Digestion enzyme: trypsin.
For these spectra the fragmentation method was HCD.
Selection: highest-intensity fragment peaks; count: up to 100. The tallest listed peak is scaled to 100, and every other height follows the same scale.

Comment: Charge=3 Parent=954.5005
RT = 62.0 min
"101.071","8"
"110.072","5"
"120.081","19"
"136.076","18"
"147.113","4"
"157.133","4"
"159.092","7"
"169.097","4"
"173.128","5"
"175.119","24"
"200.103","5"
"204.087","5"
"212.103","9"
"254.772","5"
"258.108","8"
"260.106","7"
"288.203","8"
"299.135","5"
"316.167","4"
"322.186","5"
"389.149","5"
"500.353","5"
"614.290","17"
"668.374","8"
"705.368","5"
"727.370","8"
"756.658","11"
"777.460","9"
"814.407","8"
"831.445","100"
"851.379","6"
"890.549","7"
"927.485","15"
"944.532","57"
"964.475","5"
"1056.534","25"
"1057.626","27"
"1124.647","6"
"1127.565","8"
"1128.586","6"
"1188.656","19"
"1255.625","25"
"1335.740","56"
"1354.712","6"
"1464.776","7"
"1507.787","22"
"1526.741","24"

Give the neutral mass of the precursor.
Evaluating 3 × (m/z − 1.00728) gives 2860.480 Da.

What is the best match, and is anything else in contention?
{"RLDNDISLEAQVGDPNSFLNYLVLR": "confident"}

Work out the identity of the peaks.
1335.740 (y11), 1056.534 (b9), 1255.625 (b11), 175.119 (y1), 1526.741 (b14), 1507.787 (y13), 120.081 (immonium F), 136.076 (immonium Y), 614.290 (b5), 927.485 (b8), 777.460 (y6), 212.103 (internal PN), 1127.565 (b10), 727.370 (b6), 814.407 (b7), 668.374 (y11++), 101.071 (immonium Q), 288.203 (y2), 890.549 (y7), 1124.647 (y9), 1354.712 (b12), 299.135 (b5-NH3++), 200.103 (internal AQ), 500.353 (y4)
Probable co-eluting peptide: LAMQEFMILPVGAANFR [z=2] - 316.167 (b3), 322.186 (y2), 831.445 (y8), 851.379 (b7), 944.532 (y9), 1188.656 (y11)